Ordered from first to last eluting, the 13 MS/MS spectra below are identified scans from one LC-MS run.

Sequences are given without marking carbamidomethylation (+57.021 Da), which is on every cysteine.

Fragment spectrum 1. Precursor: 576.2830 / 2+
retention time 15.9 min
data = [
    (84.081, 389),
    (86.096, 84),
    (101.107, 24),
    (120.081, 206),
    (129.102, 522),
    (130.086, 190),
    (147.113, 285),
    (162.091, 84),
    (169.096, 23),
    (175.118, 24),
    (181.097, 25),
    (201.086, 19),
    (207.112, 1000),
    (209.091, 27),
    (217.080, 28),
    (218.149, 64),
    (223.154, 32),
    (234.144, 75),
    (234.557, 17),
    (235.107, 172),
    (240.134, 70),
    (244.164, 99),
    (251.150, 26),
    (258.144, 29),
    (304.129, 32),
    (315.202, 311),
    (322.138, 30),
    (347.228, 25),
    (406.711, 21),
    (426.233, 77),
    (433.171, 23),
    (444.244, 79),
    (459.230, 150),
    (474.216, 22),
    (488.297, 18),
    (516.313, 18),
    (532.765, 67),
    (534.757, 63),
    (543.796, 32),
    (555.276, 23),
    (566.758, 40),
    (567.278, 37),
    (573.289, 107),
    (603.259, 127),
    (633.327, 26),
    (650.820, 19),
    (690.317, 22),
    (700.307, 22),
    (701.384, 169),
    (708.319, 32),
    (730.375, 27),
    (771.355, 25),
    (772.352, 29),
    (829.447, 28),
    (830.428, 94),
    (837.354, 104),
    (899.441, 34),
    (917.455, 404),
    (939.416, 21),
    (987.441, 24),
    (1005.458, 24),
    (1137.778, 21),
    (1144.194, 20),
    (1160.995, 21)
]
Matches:
1) SFSEKEEPAK (high, 99%)
Elemental formula: C50H78N12O19
Theoretical neutral mass: 1150.5506 Da
Share of listed intensity explained: 81%
What each peak is: K-17 immonium 84.081; K immonium 101.107; F immonium 120.081; y1-18 129.102; y1-17 130.086; y1 147.113; internal PA 169.096; a2 207.112; internal SE 217.080; y2 218.149; b2 235.107; internal EK-18 240.134; internal EK 258.144; b3-18 304.129; y3 315.202; b3 322.138; y7-18(2+) 406.711; y4-18 426.233; b4-18 433.171; y4 444.244; y8(2+) 459.230; internal SEKE 474.216; y9(2+) 532.765; y5-18 555.276; p-18(2+) 567.278; y5 573.289; y6 701.384; b6 708.319; y7 830.428; b7 837.354; y8-18 899.441; y8 917.455; b9-18 987.441; b9 1005.458

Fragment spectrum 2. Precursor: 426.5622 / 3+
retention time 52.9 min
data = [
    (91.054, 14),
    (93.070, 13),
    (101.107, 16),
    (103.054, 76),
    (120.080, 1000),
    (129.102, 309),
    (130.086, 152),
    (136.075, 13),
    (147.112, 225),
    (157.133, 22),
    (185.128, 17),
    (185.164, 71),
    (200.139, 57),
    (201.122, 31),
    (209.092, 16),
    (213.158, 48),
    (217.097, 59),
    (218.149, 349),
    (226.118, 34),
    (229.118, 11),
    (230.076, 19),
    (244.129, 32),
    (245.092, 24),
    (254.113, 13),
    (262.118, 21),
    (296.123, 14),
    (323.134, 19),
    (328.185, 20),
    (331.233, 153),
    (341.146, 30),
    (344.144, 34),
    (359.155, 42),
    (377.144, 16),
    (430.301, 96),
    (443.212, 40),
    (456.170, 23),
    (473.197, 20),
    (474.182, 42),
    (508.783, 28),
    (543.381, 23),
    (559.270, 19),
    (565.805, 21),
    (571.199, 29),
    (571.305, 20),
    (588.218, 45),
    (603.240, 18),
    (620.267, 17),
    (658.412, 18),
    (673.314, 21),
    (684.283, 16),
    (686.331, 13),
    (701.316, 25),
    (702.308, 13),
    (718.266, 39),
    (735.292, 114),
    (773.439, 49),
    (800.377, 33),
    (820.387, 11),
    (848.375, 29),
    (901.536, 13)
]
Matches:
1) FNDKDDIVIAK (high, 99%)
Elemental formula: C57H92N14O19
Theoretical neutral mass: 1276.6663 Da
Share of listed intensity explained: 85%
Taxon: Mytilus edulis
What each peak is: K immonium 101.107; F immonium 120.080; y1-18 129.102; y1-17 130.086; y1 147.112; internal IA-28 157.133; internal IA 185.128; internal IV-28 185.164; y2-18 200.139; y2-17 201.122; internal IV 213.158; y2 218.149; internal DI 229.118; internal ND 230.076; internal DK 244.129; b2-17 245.092; b2 262.118; internal DIV 328.185; y3 331.233; internal DDI 344.144; internal DKD 359.155; b3 377.144; y4 430.301; internal DDIV 443.212; internal NDKD 473.197; internal DKDD 474.182; y9(2+) 508.783; y5 543.381; y10(2+) 565.805; b5-17 603.240; b5 620.267; y6 658.412; b6-17 718.266; b6 735.292; y7 773.439; b7 848.375; y8 901.536

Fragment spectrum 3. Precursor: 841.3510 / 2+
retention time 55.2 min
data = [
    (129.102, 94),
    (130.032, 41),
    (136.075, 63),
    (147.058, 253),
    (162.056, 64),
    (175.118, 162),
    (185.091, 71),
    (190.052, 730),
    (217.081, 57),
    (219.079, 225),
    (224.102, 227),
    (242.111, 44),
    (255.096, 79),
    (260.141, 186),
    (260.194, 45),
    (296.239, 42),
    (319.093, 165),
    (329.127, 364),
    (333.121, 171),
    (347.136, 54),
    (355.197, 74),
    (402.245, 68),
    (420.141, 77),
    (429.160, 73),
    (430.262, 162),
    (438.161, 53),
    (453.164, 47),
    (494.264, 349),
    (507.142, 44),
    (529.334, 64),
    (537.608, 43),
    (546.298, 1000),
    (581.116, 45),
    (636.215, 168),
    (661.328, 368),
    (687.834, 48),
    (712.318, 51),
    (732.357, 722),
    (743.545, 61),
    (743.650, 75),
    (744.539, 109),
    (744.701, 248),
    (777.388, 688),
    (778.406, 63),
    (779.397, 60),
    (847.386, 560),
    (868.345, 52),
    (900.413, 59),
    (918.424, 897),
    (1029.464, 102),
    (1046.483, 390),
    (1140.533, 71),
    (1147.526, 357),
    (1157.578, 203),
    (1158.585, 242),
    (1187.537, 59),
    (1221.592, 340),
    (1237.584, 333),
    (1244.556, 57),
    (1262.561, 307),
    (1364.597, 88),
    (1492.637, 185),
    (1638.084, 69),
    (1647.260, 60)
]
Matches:
1) (ac)-M(ox)ETDTQADADGSNLR (high, 99%)
Elemental formula: C64H104N20O31S
Theoretical neutral mass: 1680.6897 Da
Share of listed intensity explained: 53%
Taxon: Mytilus edulis
What each peak is: a1 162.056; y1 175.118; b1 190.052; internal TD 217.081; b2-64 255.096; b2 319.093; y3 402.245; b3 420.141; y5 546.298; b5 636.215; y6 661.328; y7 732.357; y8 847.386; y9-18 900.413; y9 918.424; y10-17 1029.464; y10 1046.483; y11 1147.526; y12-18 1244.556; y12 1262.561; y14 1492.637

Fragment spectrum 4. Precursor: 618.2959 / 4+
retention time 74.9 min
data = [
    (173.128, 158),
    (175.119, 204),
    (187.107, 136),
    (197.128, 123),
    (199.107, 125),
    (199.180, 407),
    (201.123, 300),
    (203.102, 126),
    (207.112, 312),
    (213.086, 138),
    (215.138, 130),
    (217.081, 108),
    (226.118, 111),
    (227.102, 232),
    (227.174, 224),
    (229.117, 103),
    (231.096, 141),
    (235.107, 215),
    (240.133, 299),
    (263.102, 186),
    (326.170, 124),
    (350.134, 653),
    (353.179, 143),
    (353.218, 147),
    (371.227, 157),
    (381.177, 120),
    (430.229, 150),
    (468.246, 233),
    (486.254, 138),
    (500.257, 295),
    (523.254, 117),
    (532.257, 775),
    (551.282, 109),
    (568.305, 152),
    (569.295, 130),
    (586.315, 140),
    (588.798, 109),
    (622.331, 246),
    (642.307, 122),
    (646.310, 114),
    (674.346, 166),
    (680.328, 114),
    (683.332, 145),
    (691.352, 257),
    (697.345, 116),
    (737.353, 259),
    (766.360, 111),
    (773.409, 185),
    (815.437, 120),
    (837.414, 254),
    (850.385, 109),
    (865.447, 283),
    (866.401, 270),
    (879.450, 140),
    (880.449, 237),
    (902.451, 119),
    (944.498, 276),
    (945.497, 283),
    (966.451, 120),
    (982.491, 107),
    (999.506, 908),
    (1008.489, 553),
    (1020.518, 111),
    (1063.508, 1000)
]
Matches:
1) EKIDTQTESFDIPEVNKDSM(ox)K (fairly high, 90%)
Elemental formula: C104H168N26O41S
Theoretical neutral mass: 2469.1581 Da
Share of listed intensity explained: 46%
Taxon: Mytilus edulis
What each peak is: b2-18 240.133; internal DIP 326.170; internal SFD 350.134; b3-18 353.218; b3 371.227; y3 381.177; b4-18 468.246; b4 486.254; y9-64(2+) 500.257; y9-18(2+) 523.254; y9(2+) 532.257; internal PEVNK 568.305; b5-18 569.295; y10(2+) 588.798; y11(2+) 646.310; y6-64 674.346; internal PEVNKD 683.332; y7-64 773.409; y7 837.414; y8-64 902.451; y8 966.451; y9-64 999.506; y9 1063.508

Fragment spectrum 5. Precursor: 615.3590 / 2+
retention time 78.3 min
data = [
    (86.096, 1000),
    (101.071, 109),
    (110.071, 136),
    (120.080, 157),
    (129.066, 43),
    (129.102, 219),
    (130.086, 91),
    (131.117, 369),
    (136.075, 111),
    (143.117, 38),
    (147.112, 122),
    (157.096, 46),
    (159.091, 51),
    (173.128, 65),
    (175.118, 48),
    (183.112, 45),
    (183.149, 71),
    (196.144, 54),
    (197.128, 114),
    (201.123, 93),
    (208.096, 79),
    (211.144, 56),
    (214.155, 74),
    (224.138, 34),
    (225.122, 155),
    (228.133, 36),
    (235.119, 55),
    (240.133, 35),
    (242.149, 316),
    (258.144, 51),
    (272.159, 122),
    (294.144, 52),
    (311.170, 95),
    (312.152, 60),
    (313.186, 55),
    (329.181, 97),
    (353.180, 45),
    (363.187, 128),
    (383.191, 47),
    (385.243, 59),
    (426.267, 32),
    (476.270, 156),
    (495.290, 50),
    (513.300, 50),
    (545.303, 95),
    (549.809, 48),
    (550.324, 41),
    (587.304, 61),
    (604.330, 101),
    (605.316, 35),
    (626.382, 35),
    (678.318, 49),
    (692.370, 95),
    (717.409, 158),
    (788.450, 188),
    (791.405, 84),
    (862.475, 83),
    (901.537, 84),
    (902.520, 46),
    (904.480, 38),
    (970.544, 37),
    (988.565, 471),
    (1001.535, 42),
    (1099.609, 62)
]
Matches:
1) LQSLALQLSEK (high, 99%)
Elemental formula: C54H96N14O18
Theoretical neutral mass: 1228.7027 Da
Share of listed intensity explained: 65%
Taxon: Mytilus edulis
What each peak is: L/I immonium 86.096; Q immonium 101.071; y1-18 129.102; y1-17 130.086; y1 147.112; internal SL-28 173.128; internal SL-18 183.112; internal SL 201.123; a2 214.155; b2-18 224.138; b2-17 225.122; b2 242.149; y2-18 258.144; internal SLA 272.159; b3-18 311.170; b3-17 312.152; internal ALQ 313.186; b3 329.181; y3 363.187; internal SLAL 385.243; internal LALQ 426.267; y4 476.270; b5-18 495.290; b5 513.300; y10-18(2+) 549.809; y5-17 587.304; y5 604.330; b6 626.382; y6 717.409; y7 788.450; y8 901.537; y9 988.565
Another precursor seems to contribute: VGAPLICTELR/2 at m/z 614.84, with b2 157.096; y1 175.118; b3 228.133; y5 678.318; y6 791.405; y8 1001.535

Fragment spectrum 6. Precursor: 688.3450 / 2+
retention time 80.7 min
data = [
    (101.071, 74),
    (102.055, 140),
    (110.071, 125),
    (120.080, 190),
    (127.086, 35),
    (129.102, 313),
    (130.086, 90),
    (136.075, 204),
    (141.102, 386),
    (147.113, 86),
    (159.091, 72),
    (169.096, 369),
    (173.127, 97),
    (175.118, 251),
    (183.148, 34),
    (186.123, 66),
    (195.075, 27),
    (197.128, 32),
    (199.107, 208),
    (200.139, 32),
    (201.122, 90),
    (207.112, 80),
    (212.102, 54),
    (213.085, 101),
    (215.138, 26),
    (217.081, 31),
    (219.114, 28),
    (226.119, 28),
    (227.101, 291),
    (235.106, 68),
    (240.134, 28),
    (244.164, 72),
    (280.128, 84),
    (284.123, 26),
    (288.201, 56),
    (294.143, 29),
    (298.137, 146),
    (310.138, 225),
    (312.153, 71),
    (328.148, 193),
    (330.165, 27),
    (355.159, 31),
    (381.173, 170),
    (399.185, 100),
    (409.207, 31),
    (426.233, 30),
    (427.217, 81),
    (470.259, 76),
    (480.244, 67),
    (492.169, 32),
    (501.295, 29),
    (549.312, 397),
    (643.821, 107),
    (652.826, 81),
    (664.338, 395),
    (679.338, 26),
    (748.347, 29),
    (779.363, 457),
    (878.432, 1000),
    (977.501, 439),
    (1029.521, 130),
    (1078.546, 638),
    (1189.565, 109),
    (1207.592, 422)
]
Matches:
1) APETVVDDNFIR (high, 99%)
Elemental formula: C60H94N16O21
Theoretical neutral mass: 1374.6779 Da
Share of listed intensity explained: 76%
What each peak is: E immonium 102.055; F immonium 120.080; a2 141.102; b2 169.096; internal TV-28 173.127; y1 175.118; internal PE-28 199.107; internal TV 201.122; internal PE 227.101; b3-18 280.128; y2 288.201; b3 298.137; internal PET-18 310.138; internal ETV-18 312.153; internal PET 328.148; internal ETV 330.165; b4-18 381.173; b4 399.185; internal PETV 427.217; b5-18 480.244; internal DDNF 492.169; y4 549.312; y11-18(2+) 643.821; y11(2+) 652.826; y5 664.338; p-18(2+) 679.338; y6 779.363; y7 878.432; y8 977.501; y9 1078.546; y10 1207.592

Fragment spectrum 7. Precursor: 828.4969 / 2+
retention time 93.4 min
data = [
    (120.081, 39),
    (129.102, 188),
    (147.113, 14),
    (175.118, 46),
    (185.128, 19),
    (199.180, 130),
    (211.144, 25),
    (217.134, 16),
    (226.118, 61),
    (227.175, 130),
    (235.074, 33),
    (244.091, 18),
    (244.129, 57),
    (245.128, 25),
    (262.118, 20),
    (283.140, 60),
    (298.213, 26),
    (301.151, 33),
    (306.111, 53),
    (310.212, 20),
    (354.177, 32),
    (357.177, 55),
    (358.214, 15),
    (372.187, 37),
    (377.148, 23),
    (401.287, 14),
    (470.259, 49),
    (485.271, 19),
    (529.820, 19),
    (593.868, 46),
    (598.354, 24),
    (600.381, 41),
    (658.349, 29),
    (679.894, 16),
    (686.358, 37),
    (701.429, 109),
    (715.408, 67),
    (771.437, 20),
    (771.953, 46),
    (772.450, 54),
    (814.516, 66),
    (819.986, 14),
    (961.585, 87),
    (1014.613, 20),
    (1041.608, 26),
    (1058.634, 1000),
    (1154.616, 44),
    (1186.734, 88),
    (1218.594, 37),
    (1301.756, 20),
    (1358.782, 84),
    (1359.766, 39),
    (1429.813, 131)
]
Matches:
1) ALLGDKKIVIESEIK (fairly high, 90%)
Elemental formula: C75H134N18O23
Theoretical neutral mass: 1654.9869 Da
Share of listed intensity explained: 58%
Taxon: Mytilus edulis
What each peak is: y1-18 129.102; y1 147.113; b2 185.128; internal LL-28 199.180; internal LL 227.175; internal DK 244.129; b3 298.213; internal GDK 301.151; b5 470.259; y9(2+) 529.820; y10(2+) 593.868; b6 598.354; y12(2+) 679.894; p-17(2+) 819.986; y9-17 1041.608; y9 1058.634; y10 1186.734; y11 1301.756; y12 1358.782

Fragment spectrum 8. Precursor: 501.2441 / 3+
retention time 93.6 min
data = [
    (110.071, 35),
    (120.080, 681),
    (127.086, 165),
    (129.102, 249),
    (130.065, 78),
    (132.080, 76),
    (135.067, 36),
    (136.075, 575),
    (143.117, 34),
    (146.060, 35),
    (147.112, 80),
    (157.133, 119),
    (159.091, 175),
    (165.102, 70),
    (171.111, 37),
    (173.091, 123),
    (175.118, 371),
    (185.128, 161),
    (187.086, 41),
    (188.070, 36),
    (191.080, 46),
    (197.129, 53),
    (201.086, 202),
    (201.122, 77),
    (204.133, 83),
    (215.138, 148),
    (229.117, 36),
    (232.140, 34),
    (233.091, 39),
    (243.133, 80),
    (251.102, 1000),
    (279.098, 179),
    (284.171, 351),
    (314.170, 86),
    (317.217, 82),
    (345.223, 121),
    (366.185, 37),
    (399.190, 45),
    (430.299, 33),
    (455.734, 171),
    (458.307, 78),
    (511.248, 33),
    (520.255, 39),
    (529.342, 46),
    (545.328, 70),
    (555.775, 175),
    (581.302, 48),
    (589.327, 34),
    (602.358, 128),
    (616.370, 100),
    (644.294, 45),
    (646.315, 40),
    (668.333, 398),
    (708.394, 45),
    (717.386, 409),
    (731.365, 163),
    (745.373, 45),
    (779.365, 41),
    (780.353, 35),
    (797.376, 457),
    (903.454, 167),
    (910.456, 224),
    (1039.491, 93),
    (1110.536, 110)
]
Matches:
1) DYIAEIESYKDR (high, 99%)
Elemental formula: C66H100N16O24
Theoretical neutral mass: 1500.7096 Da
Share of listed intensity explained: 54%
Taxon: Mytilus edulis
What each peak is: Y immonium 136.075; internal IA-28 157.133; internal AE-28 173.091; y1 175.118; internal IA 185.128; internal AE 201.086; internal EI-28 215.138; internal EI 243.133; a2 251.102; b2 279.098; internal IAE 314.170; y6(2+) 399.190; y7(2+) 455.734; y8-18(2+) 511.248; y8(2+) 520.255; y9(2+) 555.775; y4 581.302; y5 668.333; y6-18 779.365; y6-17 780.353; y6 797.376; y7 910.456; y8 1039.491; y9 1110.536

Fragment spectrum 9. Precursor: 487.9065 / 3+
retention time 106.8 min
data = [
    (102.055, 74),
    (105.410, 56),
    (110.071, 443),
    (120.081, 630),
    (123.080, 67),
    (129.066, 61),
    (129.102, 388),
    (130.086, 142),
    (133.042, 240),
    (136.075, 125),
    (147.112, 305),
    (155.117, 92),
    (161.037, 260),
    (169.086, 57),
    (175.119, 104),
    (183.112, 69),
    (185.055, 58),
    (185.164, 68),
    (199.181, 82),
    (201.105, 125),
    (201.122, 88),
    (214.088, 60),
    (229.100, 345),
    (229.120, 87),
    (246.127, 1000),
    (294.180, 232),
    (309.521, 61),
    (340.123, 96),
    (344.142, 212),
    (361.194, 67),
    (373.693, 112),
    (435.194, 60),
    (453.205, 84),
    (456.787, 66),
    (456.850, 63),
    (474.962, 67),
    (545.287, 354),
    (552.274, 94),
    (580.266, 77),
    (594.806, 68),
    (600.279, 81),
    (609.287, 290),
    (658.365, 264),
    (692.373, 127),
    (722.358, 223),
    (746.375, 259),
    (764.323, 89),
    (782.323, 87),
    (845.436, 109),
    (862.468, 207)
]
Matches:
1) CIDDLVHSDLFK (fairly high, 90%)
Elemental formula: C64H100N16O21S
Theoretical neutral mass: 1460.6970 Da
Share of listed intensity explained: 51%
Taxon: Mytilus edulis
What each peak is: H immonium 110.071; F immonium 120.081; y1-18 129.102; y1-17 130.086; a1 133.042; y1 147.112; a2 246.127; y2 294.180; internal HSD 340.123; internal IDD 344.142; y6(2+) 373.693; internal HSDL 453.205; y10(2+) 594.806; y6 746.375; y7 845.436

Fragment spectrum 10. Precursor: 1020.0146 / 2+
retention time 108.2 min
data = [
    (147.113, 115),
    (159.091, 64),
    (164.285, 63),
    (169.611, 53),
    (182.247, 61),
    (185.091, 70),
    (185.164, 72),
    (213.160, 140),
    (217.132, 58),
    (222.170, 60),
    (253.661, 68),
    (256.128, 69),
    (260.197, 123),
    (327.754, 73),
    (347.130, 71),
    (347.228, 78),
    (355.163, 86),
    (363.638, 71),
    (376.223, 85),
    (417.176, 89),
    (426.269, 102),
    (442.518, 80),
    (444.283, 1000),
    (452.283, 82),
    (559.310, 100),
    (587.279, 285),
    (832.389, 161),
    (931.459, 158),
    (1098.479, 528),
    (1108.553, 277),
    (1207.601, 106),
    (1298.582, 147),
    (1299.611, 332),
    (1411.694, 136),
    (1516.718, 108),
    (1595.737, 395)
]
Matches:
1) VLYFGDHVYSDLADPSLK (high, 99%)
Elemental formula: C95H139N21O29
Theoretical neutral mass: 2038.0048 Da
Share of listed intensity explained: 54%
Taxon: Mytilus edulis
What each peak is: y1 147.113; internal PS 185.091; a2 185.164; b2 213.160; y2 260.197; y3 347.228; b3 376.223; y4-18 426.269; y4 444.283; y5 559.310; b7 832.389; b8 931.459; y10 1108.553; y14 1516.718; b14 1595.737

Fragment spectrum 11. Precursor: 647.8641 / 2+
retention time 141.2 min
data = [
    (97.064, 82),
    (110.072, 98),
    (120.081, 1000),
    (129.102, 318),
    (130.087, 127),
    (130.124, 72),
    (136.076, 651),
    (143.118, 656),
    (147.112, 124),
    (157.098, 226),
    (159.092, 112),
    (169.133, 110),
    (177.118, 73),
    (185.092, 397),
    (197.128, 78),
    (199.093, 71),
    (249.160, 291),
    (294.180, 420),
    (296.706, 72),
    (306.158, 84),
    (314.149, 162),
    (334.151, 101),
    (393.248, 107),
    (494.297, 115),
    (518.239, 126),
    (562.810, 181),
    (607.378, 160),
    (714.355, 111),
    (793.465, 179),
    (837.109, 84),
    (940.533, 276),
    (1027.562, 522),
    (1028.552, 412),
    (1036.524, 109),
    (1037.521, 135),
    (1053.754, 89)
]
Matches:
1) GIPSFWLTVFK (high, 99%)
Elemental formula: C66H95N13O14
Theoretical neutral mass: 1293.7121 Da
Share of listed intensity explained: 64%
Taxon: Mytilus edulis
What each peak is: F immonium 120.081; y1-18 129.102; y1-17 130.087; a2 143.118; y1 147.112; internal PS-28 157.098; W immonium 159.092; internal PS 185.092; y2 294.180; y3 393.248; y4 494.297; internal PSFW 518.239; y9(2+) 562.810; y5 607.378; y6 793.465; y7 940.533; y8 1027.562

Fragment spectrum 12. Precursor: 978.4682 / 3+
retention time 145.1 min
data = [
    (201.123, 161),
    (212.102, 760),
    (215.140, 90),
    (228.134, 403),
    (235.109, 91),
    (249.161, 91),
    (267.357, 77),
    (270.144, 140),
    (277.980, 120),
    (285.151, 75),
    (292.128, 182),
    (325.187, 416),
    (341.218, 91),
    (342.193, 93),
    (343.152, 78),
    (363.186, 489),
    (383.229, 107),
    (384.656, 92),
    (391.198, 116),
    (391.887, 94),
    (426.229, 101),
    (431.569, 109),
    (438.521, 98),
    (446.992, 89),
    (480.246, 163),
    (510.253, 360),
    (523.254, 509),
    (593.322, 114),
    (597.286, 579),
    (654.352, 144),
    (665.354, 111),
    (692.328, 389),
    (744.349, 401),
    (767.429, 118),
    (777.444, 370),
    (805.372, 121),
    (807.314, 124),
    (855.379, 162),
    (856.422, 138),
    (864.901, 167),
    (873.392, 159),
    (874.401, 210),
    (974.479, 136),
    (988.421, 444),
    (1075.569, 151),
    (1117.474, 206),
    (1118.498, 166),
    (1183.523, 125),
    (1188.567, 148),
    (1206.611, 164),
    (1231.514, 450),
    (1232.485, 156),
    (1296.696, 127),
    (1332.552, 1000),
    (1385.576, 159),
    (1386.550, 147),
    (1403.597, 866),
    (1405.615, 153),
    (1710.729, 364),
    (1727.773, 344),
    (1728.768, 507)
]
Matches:
1) GVSSLLNLYQMPNIATNEDEFSFSEK (fairly high, 90%)
Elemental formula: C129H197N31O45S
Theoretical neutral mass: 2932.3801 Da
Share of listed intensity explained: 67%
Taxon: Mytilus edulis
What each peak is: internal SL 201.123; internal PN 212.102; internal LN 228.134; internal FS 235.109; internal YQ 292.128; internal PNI 325.187; internal LLN 341.218; y3 363.186; internal NLY 391.198; b5-18 426.229; y4 510.253; y5 597.286; b7-17 654.352; y6 744.349; b8-17 767.429; y7-18 855.379; y7 873.392; y8 988.421; b10 1075.569; y9 1117.474; b11 1206.611; y10 1231.514; y11 1332.552; y12-18 1385.576; y12-17 1386.550; y12 1403.597; y15-17 1710.729; y15 1727.773; y15 isotope 1728.768

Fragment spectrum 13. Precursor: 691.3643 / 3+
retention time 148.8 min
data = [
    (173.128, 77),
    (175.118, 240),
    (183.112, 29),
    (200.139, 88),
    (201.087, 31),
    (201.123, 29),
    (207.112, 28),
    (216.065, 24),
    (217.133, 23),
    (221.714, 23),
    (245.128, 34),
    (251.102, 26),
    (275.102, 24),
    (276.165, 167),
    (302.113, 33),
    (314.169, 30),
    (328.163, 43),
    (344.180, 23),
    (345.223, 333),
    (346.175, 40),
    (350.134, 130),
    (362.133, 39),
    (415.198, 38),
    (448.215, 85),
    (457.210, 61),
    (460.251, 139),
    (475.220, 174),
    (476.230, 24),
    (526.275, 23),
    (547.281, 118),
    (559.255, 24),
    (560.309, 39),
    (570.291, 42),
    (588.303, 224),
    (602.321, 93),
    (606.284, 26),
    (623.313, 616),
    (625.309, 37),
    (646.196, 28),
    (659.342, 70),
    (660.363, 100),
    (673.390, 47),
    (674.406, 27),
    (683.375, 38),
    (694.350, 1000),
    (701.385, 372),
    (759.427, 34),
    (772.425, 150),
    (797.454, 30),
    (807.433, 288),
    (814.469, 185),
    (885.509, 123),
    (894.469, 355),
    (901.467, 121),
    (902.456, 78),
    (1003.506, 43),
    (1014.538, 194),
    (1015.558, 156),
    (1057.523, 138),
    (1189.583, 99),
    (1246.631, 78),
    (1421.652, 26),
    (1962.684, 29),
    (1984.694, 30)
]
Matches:
1) NLDWLIKWDEVIVGDTR (high, 99%)
Elemental formula: C95H146N24O28
Theoretical neutral mass: 2071.0738 Da
Share of listed intensity explained: 17%
Taxon: Mytilus edulis
What each peak is: y1 175.118; a2 200.139; y2 276.165; y4 448.215; y5 547.281; y11(2+) 659.342; y6 660.363; y7 759.427; y13(2+) 772.425; y9 1003.506; y10 1189.583
Another precursor seems to contribute: LPFTEILAEYSLAYDAVR/3 at m/z 691.03, with y3 345.223; y4 460.251; b5 588.303; y5 623.313; y6 694.350; b6 701.385; y7 807.433; b7 814.469; b8 885.509; y8 894.469; y9 1057.523

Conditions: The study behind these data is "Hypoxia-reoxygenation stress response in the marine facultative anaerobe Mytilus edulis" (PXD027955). Sample species: Mytilus edulis. Experimental condition: material: digestive gland mitochondria; extract: phosphoprotein enrichment; treatment: hypoxia-reoxygenation (10 min anoxia, 15 min reoxygenation). enzyme=trypsin. Measurements were performed with Q Exactive as the instrument.